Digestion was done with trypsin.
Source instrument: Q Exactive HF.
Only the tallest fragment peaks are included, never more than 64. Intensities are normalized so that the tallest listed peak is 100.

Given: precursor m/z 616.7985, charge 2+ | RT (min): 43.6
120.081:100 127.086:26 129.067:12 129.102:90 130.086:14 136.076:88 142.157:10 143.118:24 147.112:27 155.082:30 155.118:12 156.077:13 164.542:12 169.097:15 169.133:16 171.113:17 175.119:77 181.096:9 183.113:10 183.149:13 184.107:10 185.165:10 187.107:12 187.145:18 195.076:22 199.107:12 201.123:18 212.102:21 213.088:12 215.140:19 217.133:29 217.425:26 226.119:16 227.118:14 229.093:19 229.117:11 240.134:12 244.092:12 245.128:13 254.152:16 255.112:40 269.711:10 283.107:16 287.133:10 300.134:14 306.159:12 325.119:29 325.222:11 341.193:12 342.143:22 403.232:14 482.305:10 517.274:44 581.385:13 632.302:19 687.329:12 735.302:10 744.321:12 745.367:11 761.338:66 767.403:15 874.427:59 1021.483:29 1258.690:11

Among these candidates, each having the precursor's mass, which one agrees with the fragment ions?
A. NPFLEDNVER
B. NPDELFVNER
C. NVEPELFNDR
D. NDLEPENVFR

A: NPFLEDNVER. Ion types: b and y; matched: 8 for A, 4 for B, 1 for C and 1 for D.

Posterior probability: 0.99
Explained peaks:
| m/z | ion |
|---|---|
| 120.08 | imm F |
| 175.12 | y1 |
| 184.11 | a2 |
| 195.08 | b2-NH3 |
| 212.10 | b2 |
| 287.13 | y2-NH3 |
| 342.14 | b3-NH3 |
| 403.23 | y3 |
| 517.27 | y4 |
| 632.30 | y5 |
| 744.32 | y6-NH3 |
| 761.34 | y6 |
| 874.43 | y7 |
| 1021.48 | y8 |